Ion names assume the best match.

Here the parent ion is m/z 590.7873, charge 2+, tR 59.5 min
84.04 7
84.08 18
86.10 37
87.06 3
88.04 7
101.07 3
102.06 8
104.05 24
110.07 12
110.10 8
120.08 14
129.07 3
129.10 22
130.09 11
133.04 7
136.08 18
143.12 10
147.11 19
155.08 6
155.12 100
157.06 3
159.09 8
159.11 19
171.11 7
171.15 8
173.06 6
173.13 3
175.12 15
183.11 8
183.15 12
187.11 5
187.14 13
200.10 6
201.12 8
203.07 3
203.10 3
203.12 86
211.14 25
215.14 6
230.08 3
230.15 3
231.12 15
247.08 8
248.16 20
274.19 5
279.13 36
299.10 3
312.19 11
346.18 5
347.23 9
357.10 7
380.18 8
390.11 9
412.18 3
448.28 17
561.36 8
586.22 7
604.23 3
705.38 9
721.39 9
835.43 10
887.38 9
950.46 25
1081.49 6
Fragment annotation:
203.12 → a_2
86.10 → immonium L/I
950.46 → y_8
104.05 → immonium M
129.10 → y_1-H2O
248.16 → y_2
147.11 → y_1
84.08 → immonium K-NH3
448.28 → y_4
231.12 → b_2
130.09 → y_1-NH3
835.43 → y_7
721.39 → y_6
347.23 → y_3
390.11 → int. DNC[Carbamidomethyl]
561.36 → y_5
133.04 → immonium C(cam)
88.04 → immonium D
87.06 → immonium N
230.15 → y_2-H2O
Likeliest peptide: VMDNC[Carbamidomethyl]LTVTK
Estimated probability: 0.99
Modified residues: carbamidomethylation on C5
Formula: C48H85N13O17S2
Precursor error: -2.3 ppm
Matched intensity: 43%
Backbone bonds with an ion: 8 of 9
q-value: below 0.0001
Precursor neutral mass: 1179.560 Da
Residues whose order the peaks leave open: V1-M2

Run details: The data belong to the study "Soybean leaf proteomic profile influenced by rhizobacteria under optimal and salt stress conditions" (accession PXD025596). Taxonomy: Glycine max. Conditions of this sample: material: leaf; setting: growth chamber, vermiculite; time: 28 days after planting. enzyme=trypsin. Recorded on Q Exactive HF.